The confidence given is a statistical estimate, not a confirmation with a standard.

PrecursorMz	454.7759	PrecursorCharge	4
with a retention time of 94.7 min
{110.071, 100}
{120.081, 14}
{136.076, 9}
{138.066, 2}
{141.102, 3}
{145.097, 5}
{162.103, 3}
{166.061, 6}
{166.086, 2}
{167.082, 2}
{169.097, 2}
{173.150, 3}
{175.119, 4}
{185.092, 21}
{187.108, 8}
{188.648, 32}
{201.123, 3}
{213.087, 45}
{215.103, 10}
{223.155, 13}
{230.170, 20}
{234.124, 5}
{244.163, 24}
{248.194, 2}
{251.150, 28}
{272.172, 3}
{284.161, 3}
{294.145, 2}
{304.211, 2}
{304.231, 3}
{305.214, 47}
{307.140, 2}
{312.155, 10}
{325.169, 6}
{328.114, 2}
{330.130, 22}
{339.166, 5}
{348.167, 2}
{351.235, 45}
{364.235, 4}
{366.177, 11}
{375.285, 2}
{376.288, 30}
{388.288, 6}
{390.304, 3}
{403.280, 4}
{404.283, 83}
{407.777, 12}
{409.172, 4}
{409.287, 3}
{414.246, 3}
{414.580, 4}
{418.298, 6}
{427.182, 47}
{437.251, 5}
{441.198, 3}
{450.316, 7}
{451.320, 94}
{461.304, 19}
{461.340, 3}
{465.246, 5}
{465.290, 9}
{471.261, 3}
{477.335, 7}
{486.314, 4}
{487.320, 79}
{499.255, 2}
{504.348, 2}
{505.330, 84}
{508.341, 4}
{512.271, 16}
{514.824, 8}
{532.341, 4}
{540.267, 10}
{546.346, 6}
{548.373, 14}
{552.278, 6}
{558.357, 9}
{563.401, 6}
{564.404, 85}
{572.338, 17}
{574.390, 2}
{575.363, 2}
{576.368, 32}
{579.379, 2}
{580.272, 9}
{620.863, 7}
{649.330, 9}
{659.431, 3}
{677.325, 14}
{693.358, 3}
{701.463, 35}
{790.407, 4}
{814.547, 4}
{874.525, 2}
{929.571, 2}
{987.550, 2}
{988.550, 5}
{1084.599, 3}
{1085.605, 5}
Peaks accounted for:
m/z 451.320: y1 +K[TMTpro]
m/z 564.404: y2 +L
m/z 701.463: y3 +H
m/z 351.235: y3 2+
m/z 814.547: y4 +L
m/z 407.777: y4 2+
m/z 929.571: y5 +D
m/z 465.290: y5 2+
m/z 514.824: y6 2+ +V
m/z 572.338: y7 2+ +D
m/z 620.863: y8 2+ +P
m/z 414.246: y8 3+
m/z 404.283: b1 +[TMTpro]-V
m/z 505.330: b2 +T
m/z 576.368: b3 +A
m/z 487.320: b2-H2O
m/z 558.357: b3-H2O
m/z 376.288: a1
m/z 477.335: a2
m/z 548.373: a3
m/z 141.102: internal AP-CO
m/z 169.097: internal AP
m/z 185.092: internal PD-CO
m/z 187.108: internal DV-CO
m/z 213.087: internal PD
m/z 215.103: internal DV
m/z 223.155: internal LH-CO
m/z 251.150: internal LH
m/z 312.155: internal PDV
m/z 330.130: internal DVD
m/z 364.235: internal LHL
m/z 366.177: internal DLH
m/z 427.182: internal PDVD
m/z 465.246: internal VDLH
m/z 540.267: internal PDVDL
m/z 677.325: internal PDVDLH
m/z 110.071: Imm-H
m/z 305.214: tag ion
m/z 414.580: y8 3+ 13C
What it could be:
1) [TMTpro]-VTAPDVDLHLK[TMTpro], very high, 99%
Share of listed intensity explained: 76%
Bonds covered: 10 of 10
Protein match: Neuroblast differentiation-associated protein AHNAK (AHNAK, Q09666)
Position in protein: 4916-4926
Stretches of unproven order: none

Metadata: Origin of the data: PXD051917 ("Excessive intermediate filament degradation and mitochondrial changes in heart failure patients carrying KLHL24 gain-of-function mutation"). This one is from Homo sapiens. The proteins had been digested by trypsin. Spectra were acquired by HCD fragmentation; the instrument was Orbitrap Exploris 480.